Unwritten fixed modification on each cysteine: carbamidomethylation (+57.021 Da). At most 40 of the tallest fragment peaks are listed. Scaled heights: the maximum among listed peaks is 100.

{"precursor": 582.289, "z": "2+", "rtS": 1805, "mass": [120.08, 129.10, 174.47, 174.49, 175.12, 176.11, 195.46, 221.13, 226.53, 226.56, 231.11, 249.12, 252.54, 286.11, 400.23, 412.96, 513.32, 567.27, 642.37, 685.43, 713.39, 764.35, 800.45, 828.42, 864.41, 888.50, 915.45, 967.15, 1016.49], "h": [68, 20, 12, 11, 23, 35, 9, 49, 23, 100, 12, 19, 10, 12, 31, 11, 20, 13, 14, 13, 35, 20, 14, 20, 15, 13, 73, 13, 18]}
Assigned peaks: 120.08 Imm-F | 175.12 y(1) | 221.13 a(2) | 231.11 b(2)-H2O | 249.12 b(2) | 400.23 y(3) | 513.32 y(4) | 642.37 y(5) | 713.39 y(6) | 764.35 b(7) | 828.42 y(7) | 915.45 y(8) | 1016.49 y(9)
Candidate: FTSDAELPQR
Probability correct: 99%
Other possibilities: none
Theoretical neutral mass: 1162.5619 Da
Intensity explained: 55%
Bonds covered: 8 of 9

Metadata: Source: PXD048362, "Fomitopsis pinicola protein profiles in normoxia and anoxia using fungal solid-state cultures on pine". Sample source (organism): Fomitopsis pinicola. Protein digestion was performed with trypsin. The mass spectrometer used for acquisition was Orbitrap Exploris 480.